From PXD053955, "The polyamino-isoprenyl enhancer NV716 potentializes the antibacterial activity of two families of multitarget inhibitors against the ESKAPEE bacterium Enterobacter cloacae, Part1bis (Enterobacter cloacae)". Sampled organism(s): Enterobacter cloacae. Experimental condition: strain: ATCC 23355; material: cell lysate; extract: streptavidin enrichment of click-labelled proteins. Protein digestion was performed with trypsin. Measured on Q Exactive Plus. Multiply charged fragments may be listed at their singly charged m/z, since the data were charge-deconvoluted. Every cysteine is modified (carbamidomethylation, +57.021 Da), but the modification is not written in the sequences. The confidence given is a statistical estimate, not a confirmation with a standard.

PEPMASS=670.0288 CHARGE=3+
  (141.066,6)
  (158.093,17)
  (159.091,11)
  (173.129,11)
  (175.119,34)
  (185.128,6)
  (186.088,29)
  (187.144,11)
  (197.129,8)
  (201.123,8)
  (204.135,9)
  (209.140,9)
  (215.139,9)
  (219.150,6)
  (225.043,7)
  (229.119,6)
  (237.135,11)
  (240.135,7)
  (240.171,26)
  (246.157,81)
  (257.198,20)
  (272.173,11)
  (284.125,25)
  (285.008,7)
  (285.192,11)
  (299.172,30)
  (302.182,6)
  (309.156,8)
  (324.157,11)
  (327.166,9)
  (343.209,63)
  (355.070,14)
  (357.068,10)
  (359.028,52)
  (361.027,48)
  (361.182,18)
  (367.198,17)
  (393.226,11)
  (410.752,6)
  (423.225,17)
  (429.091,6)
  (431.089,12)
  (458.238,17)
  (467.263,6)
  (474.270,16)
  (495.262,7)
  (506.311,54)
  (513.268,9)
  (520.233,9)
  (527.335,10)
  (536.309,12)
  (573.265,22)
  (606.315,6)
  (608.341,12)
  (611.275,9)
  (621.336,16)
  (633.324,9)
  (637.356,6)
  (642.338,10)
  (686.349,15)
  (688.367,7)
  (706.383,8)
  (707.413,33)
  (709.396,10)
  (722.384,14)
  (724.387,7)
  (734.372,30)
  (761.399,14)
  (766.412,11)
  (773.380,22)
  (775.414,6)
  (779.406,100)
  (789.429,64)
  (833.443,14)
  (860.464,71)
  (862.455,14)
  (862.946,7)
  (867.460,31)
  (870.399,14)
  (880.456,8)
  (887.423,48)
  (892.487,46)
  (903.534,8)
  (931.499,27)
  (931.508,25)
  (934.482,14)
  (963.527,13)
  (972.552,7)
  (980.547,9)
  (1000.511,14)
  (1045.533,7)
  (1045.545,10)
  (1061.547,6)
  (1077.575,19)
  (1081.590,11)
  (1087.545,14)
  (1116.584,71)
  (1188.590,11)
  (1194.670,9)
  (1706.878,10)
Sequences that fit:
1. K(carb)IPPEVLTSLNSIDDPAR - medium
2. (carb)-KIPPEVLTSLNSIDDPAR - very low
The peaks do not settle the modification site.
Precursor neutral mass: 2007.065 Da
Peak identities (top candidate): 158.093 y(1)-NH3; 175.119 y(1); 246.157 y(2); 257.198 a(2); 284.125 int DPA; 285.192 b(2); 324.157 int PPE; 343.209 y(3); 410.752 b(7)++; 423.225 int PPEV; 458.238 y(4); 536.309 int PPEVL; 573.265 y(5); 608.341 b(5); 637.356 int PPEVLT; 642.338 y(12)-H2O++; 686.349 y(6); 707.413 b(6); 773.380 y(7); 833.443 b(15)++; 862.455 y(16)++; 870.399 y(8)-NH3; 887.423 y(8); 903.534 b(8)-H2O; 1000.511 y(9); 1087.545 y(10); 1188.590 y(11); 1706.878 y(16)-NH3